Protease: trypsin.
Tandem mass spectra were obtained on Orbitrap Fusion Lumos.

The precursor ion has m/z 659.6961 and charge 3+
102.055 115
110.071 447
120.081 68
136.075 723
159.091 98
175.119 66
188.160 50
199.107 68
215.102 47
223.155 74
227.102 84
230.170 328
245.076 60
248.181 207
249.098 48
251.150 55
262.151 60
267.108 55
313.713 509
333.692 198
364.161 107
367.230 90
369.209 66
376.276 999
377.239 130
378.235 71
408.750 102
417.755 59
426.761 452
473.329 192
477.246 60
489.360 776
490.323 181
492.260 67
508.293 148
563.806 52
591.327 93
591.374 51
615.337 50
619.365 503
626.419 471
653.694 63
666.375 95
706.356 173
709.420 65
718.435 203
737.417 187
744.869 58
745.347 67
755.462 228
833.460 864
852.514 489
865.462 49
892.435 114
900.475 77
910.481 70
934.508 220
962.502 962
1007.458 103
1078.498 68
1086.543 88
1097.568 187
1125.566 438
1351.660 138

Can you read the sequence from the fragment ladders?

In neutral form, the 3+ precursor at m/z 659.6961 has a mass of 1976.066 Da.

In the y series, reading runs from the C-terminus and begins at water plus a proton (19.018):
y1 376.276: +357.258 = K(+229.16)
y2 489.360: +113.084 = L/I
y3 626.419: +137.059 = H
y4 755.462: +129.043 = E
y5 852.514: +97.052 = P
Gap between the last y ion and the whole peptide (MH+): 1124.56 = an unresolved gap

b series read N-terminus first; origin at a proton (1.007):
b1 377.239: +376.232 = F with the terminal +229.16
b2 490.323: +113.084 = L/I
b3 619.365: +129.042 = E
b4 718.435: +99.070 = V
b5 833.460: +115.025 = D
b6 962.502: +129.042 = E
b7 1125.566: +163.064 = Y
b9 1351.660: +226.094 = a gap, perhaps E + P
Last b ion to MH+ minus water: 607.40 = an unresolved gap

The peptide in the match is (+229.16)-FLEVDEYPEHIK(+229.16), at 1976.066 Da by calculation. The ladders do not distinguish L from I.

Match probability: 99%
Assigned peaks:
ion	m/z
y_1+	376.28
y_2+	489.36
y_3+	626.42
y_3++	313.71
y_4+	755.46
y_4++	378.24
y_5+	852.51
y_5++	426.76
y_6++	508.29
b_1+	377.24
b_2+	490.32
b_3+	619.37
b_4+	718.44
b_5+	833.46
b_6+	962.50
b_7+	1125.57
b_9+	1351.66
b_10++	744.87
y_5-H2O++	417.76
y_7-H2O++	563.81
a_3+	591.37
a_6+	934.51
a_7+	1097.57
precursor-H2O+++	653.69
int(PE-CO)	199.11
int(VD)	215.10
int(HI-CO)	223.16
int(PE)	227.10
int(DE)	245.08
int(EH-H2O)	249.10
int(HI)	251.15
int(EH)	267.11
int(PEH)	364.16
int(PEHI)	477.25
imm. E	102.06
imm. H	110.07
imm. F	120.08
imm. Y	136.08
cleaved tag	230.17
Further peaks fit a co-eluting peptide: (+229.16)-HLEGAYADWDVVMSR (3+), giving y_1+ 175.12, y_2+ 262.15, y_4+ 492.26, y_5+ 591.33, b_4+ 666.38, y_6+ 706.36, b_5+ 737.42, y_7+ 892.44, b_6+ 900.48, y_8+ 1007.46, y_9+ 1078.50, b_8+ 1086.54